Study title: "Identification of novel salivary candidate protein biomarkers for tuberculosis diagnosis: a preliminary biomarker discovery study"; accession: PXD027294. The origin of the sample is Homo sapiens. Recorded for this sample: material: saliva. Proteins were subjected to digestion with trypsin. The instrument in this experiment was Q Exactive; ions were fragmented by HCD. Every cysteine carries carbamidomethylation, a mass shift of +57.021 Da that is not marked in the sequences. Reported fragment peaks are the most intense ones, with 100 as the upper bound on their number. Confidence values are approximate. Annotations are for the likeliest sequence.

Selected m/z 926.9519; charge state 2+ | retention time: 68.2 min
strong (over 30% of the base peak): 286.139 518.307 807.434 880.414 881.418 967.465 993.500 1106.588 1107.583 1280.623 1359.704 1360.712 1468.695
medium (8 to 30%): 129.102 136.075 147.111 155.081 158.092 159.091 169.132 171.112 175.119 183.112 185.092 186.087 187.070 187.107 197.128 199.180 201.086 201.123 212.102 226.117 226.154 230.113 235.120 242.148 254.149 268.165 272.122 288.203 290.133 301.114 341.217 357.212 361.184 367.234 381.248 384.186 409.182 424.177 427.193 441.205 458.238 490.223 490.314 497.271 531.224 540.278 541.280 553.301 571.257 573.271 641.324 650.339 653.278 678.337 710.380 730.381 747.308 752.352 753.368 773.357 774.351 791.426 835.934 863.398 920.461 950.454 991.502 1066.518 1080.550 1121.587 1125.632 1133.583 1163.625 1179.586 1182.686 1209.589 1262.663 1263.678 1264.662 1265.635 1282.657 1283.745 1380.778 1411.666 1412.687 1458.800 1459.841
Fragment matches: 290.133: y3 | 427.193: y4 | 540.278: y5 | 710.380: y7 | 807.434: y8 | 967.465: y9 | 1080.550: y10 | 1209.589: y11 | 1280.623: y12 | 1411.666: y13 | 1468.695: y14 | 171.112: b2 | 286.139: b3 | 573.271: b6 | 773.357: b8 | 272.122: y3-H2O | 409.182: y4-H2O | 268.165: internal PGL | 381.248: internal PGLL | 518.307: internal PGLLH
Interpretation: LGDVGMAELCPGLLHPSS
Estimated confidence: high, 99%
PTMs: only the fixed ones
Calculated mass: 1851.8859 Da
Share of listed intensity explained: 28%
From protein: Ribonuclease inhibitor (RNH1, P13489)
Residues: 239-256
Precursor neutral mass: 1851.889 Da